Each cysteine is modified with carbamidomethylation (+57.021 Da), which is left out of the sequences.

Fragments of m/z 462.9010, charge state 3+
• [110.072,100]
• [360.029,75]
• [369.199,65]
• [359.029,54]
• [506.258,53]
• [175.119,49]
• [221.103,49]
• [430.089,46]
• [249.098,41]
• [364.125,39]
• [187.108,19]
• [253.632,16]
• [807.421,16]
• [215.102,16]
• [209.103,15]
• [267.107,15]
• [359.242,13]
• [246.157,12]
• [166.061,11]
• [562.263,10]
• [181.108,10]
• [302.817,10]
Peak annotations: [(175.12, "y1 +R"), (369.20, "y3 +GH"), (506.26, "y4 +H"), (253.63, "y4^2"), (807.42, "y7 +TSL"), (267.11, "b2 +EH"), (249.10, "b2-H2O"), (364.13, "b3-H2O"), (562.26, "b5-H2O"), (187.11, "internal DV-CO"), (215.10, "internal DV"), (110.07, "imm H")]
Top candidate: EHDVVTSLHGHR (90%)
Mass error: +0.8 ppm
Intensity explained: 60%
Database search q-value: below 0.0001
Measured neutral mass: 1385.681 Da
Order not fixed by the main ion series: E1-H2, D3-V5, T6-L8, G10-H11

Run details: Sampled organism(s): Microbacterium sp. Experimental condition: strain: Viu2A. Digested with trypsin. Recorded on Q Exactive HF.